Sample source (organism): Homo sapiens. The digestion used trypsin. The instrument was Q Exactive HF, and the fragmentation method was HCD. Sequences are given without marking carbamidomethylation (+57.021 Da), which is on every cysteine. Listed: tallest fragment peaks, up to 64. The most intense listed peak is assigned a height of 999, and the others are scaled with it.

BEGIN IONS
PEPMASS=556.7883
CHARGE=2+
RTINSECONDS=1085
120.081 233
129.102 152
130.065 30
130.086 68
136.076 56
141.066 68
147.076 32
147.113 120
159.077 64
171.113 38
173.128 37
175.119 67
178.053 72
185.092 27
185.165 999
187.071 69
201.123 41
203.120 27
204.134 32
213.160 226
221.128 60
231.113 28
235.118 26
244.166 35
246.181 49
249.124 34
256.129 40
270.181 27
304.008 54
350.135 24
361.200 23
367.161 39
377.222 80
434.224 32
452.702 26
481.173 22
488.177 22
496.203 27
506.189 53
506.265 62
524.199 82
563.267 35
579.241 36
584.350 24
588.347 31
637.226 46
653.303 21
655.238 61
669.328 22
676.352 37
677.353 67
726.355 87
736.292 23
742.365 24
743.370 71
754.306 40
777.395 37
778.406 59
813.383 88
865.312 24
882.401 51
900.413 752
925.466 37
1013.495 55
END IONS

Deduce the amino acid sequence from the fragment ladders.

Precursor (2+) at m/z 556.7883: neutral mass 1111.562 Da.

From a start of water plus a proton (19.018), the y ions read from the C-terminal end:
y1 147.113: +128.095 = K
y2 246.181: +99.068 = V
y3 377.222: +131.041 = M
y4 506.265: +129.043 = E
y5 669.328: +163.063 = Y
y6 726.355: +57.027 = G
y7 813.383: +87.028 = S
y8 900.413: +87.030 = S
y9 1013.495: +113.082 = L/I
Whole peptide (MH+) minus the last y ion: 99.07 = V

The matching sequence is VISSGYEMVK, which has a calculated mass of 1111.558 Da. These steps cannot tell L from I.

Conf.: firm, 99%
Matched peaks:
m/z 129.102: y1-H2O
m/z 130.086: y1-NH3
m/z 136.076: Imm-Y
m/z 147.113: y1
m/z 173.128: internal IS-CO
m/z 185.165: a2
m/z 201.123: internal IS
m/z 213.160: b2
m/z 246.181: y2
m/z 350.135: internal GYE
m/z 377.222: y3
m/z 481.173: internal GYEM
m/z 506.265: y4
m/z 669.328: y5
m/z 726.355: y6
m/z 813.383: y7
m/z 882.401: y8-H2O
m/z 900.413: y8
m/z 1013.495: y9
Probable co-eluting peptide: GEFTIETEGK, 2+, precursor 555.77. Ions: b2 187.071, y2 204.134, y4 434.224, y5 563.267, y6 676.352, y7 777.395